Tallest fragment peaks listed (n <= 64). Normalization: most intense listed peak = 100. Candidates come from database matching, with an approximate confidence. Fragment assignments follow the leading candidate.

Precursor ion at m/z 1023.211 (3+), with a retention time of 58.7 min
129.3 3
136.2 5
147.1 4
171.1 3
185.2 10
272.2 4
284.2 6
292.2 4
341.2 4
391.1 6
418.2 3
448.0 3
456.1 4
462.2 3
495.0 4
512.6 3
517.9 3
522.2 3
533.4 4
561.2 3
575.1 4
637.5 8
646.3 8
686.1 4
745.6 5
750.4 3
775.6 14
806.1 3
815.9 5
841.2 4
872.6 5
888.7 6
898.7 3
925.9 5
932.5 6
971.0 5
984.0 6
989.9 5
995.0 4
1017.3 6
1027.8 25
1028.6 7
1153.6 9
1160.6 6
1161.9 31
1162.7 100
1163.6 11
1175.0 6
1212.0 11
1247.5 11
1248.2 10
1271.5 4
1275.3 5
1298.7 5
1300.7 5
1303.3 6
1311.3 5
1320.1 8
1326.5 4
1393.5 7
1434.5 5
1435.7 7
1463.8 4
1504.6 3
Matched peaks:
y(21)^2: 1161.9
y(18)^2: 1027.8
y(21)^3 or b(15)-18^2: 775.6
y(22)^2: 1212.0
y(23)^2: 1247.5
b(2): 185.2
b(6): 646.3
b(3): 284.2
y(24)^2: 1311.3
imm(Y): 136.2
y(7): 872.6
y(17)^2: 971.0
y(3)-18: 341.2
Interpretation: AIVYQAVPGDLPTQDTKPTEAYRPPALR (prob. 90%)
Explained intensity: 28%
From protein: Eukaryotic translation initiation factor 2A (eif2a.L, A0A1L8GAF3)
Location: 425-452
Species: Xenopus laevis
Precursor neutral mass: 3066.611 Da
Stretches of unproven order: A1-I2, P8-D10, P12-A21, Y22-R28

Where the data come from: Sample: Xenopus laevis. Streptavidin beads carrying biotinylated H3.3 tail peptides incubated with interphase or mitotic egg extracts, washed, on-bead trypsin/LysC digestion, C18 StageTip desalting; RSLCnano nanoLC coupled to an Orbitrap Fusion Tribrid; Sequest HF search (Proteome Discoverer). The sample: material: egg extract; extract: biotinylated H3.3 N-terminal tail peptide pull-down, streptavidin beads. Digested with trypsin. Ion dissociation was performed by HCD. Fragment m/z values are accurate only to about 0.5.